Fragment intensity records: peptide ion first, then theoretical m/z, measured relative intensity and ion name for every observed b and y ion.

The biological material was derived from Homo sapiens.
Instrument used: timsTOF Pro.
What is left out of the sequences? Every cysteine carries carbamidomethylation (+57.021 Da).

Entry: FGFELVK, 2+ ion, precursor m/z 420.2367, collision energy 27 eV
[205.097, 91.6] <b(2)>
[246.181, 88.4] <y(2)>
[359.265, 80.0] <y(3)>
[488.308, 90.5] <y(4)>
[635.376, 60.0] <y(5)>
[692.398, 100.0] <y(6)>

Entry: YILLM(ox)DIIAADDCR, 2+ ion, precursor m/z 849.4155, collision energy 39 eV
[277.155, 100.0] <b(2)>
[335.150, 20.8] <y(2)>
[390.239, 41.0] <b(3)>
[450.177, 50.3] <y(3)>
[503.323, 28.3] <b(4)>
[565.203, 40.5] <y(4)>
[636.241, 33.5] <y(5)>
[650.358, 21.4] <b(5)>
[707.278, 77.4] <y(6)>
[765.385, 57.8] <b(6)>
[820.362, 53.2] <y(7)>
[878.469, 15.6] <b(7)>
[933.446, 28.3] <y(8)>
[1048.473, 37.6] <y(9)>
[1195.508, 21.4] <y(10)>
[1308.592, 6.4] <y(11)>
[1421.676, 25.4] <y(12)>

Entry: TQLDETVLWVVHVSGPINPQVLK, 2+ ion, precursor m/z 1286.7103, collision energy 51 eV
[584.377, 58.2] <y(5)>
[787.383, 40.0] <b(7)>
[900.467, 23.6] <b(8)>
[908.556, 76.4] <y(8)>
[965.578, 100.0] <y(9)>
[1052.610, 18.2] <y(10)>
[1086.547, 45.5] <b(9)>
[1185.615, 41.8] <b(10)>
[1288.737, 38.2] <y(12)>

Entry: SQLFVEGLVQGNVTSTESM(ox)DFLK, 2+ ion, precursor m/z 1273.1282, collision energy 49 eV
[260.197, 35.3] <y(2)>
[476.250, 100.0] <b(4)>
[522.292, 33.8] <y(4)>
[575.319, 91.2] <b(5)>
[669.328, 32.3] <y(5)>
[704.361, 69.1] <b(6)>
[761.383, 35.3] <b(7)>
[874.467, 72.1] <b(8)>
[885.402, 44.1] <y(7)>
[973.535, 50.0] <b(9)>
[986.450, 14.7] <y(8)>
[1073.482, 69.1] <y(9)>
[1101.594, 45.6] <b(10)>
[1174.530, 82.4] <y(10)>
[1272.658, 70.6] <b(12)>
[1273.598, 42.7] <y(11)>
[1444.662, 50.0] <y(13)>
[1472.774, 47.1] <b(14)>
[1572.721, 89.7] <y(14)>

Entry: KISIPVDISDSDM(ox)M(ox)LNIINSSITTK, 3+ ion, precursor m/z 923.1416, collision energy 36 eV
[248.160, 30.1] <y(2)>
[329.218, 27.1] <b(3)>
[349.208, 59.2] <y(3)>
[442.302, 100.0] <b(4)>
[462.292, 33.7] <y(4)>
[488.787, 41.8] <y(9) 2+>
[545.809, 28.1] <y(10) 2+>
[549.324, 46.4] <y(5)>
[602.351, 26.5] <y(11) 2+>
[635.830, 28.6] <b(12) 2+>
[636.356, 39.8] <y(6)>
[638.424, 18.9] <b(6)>
[675.869, 70.4] <y(12) 2+>
[709.348, 42.8] <b(13) 2+>
[749.386, 29.6] <y(13) 2+>
[750.399, 94.9] <y(7)>
[753.451, 30.6] <b(7)>
[782.865, 18.4] <b(14) 2+>
[806.900, 26.5] <y(14) 2+>
[839.407, 27.1] <b(15) 2+>
[850.416, 22.4] <y(15) 2+>
[863.483, 35.2] <y(8)>
[866.535, 48.5] <b(8)>
[896.429, 42.4] <b(16) 2+>
[907.929, 19.9] <y(16) 2+>
[951.445, 43.4] <y(17) 2+>
[952.971, 32.6] <b(17) 2+>
[953.567, 15.8] <b(9)>
[976.567, 35.7] <y(9)>
[1009.513, 41.3] <b(18) 2+>
[1065.501, 22.4] <y(19) 2+>
[1066.534, 46.4] <b(19) 2+>
[1068.594, 35.7] <b(10)>
[1090.610, 40.8] <y(10)>
[1110.050, 16.8] <b(20) 2+>
[1153.566, 5.1] <b(21) 2+>
[1163.561, 50.0] <y(21) 2+>
[1203.694, 15.8] <y(11)>
[1220.103, 22.4] <y(22) 2+>
[1260.632, 24.0] <b(23) 2+>
[1350.730, 13.8] <y(12)>

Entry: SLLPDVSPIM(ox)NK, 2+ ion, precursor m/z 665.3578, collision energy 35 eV
[411.260, 52.7] <b(4)>
[521.275, 36.2] <y(4)>
[526.287, 100.0] <b(5)>
[625.356, 42.5] <b(6)>
[705.360, 19.7] <y(6)>
[809.440, 34.6] <b(8)>
[919.455, 65.3] <y(8)>
[1016.508, 33.9] <y(9)>

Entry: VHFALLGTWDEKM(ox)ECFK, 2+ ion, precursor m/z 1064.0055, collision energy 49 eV
[237.135, 30.3] <b(2)>
[384.203, 60.7] <b(3)>
[454.212, 14.6] <y(3)>
[455.240, 100.0] <b(4)>
[568.324, 88.8] <b(5)>
[583.254, 56.2] <y(4)>
[681.408, 86.5] <b(6)>
[738.430, 54.0] <b(7)>
[839.477, 36.0] <b(8)>
[858.385, 96.6] <y(6)>
[987.427, 44.9] <y(7)>
[1102.454, 23.6] <y(8)>
[1140.584, 29.2] <b(10)>
[1288.534, 74.2] <y(9)>
[1389.581, 98.9] <y(10)>
[1446.603, 36.0] <y(11)>
[1672.771, 27.0] <y(13)>

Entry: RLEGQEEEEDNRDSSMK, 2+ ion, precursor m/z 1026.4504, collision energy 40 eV
[270.192, 100.0] <b(2)>
[399.235, 46.0] <b(3)>
[713.358, 64.4] <b(6)>
[837.388, 31.0] <y(7)>
[1100.485, 51.7] <b(9)>
[1210.500, 59.8] <y(10)>

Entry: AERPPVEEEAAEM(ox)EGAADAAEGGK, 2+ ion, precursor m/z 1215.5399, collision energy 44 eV
[357.188, 92.9] <b(3)>
[390.198, 85.7] <y(4)>
[532.273, 100.0] <y(6)>
[846.395, 13.1] <y(10)>
[1108.527, 70.2] <b(10)>

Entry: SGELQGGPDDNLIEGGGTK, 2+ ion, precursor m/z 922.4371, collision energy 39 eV
[274.103, 51.5] <b(3)>
[305.182, 43.6] <y(3)>
[362.203, 4.9] <y(4)>
[387.187, 73.8] <b(4)>
[419.225, 73.8] <y(5)>
[515.246, 100.0] <b(5)>
[548.267, 86.1] <y(6)>
[572.267, 36.6] <b(6)>
[629.289, 80.7] <b(7)>
[661.352, 51.0] <y(7)>
[726.342, 11.4] <b(8)>
[774.436, 27.2] <y(8)>
[841.369, 19.3] <b(9)>
[888.479, 38.1] <y(9)>
[956.396, 6.9] <b(10)>
[1003.505, 12.9] <y(10)>
[1070.438, 13.4] <b(11)>
[1183.523, 10.4] <b(12)>
[1215.585, 17.3] <y(12)>
[1272.607, 20.3] <y(13)>
[1296.607, 15.3] <b(13)>
[1329.628, 35.6] <y(14)>
[1425.649, 11.9] <b(14)>
[1457.687, 15.8] <y(15)>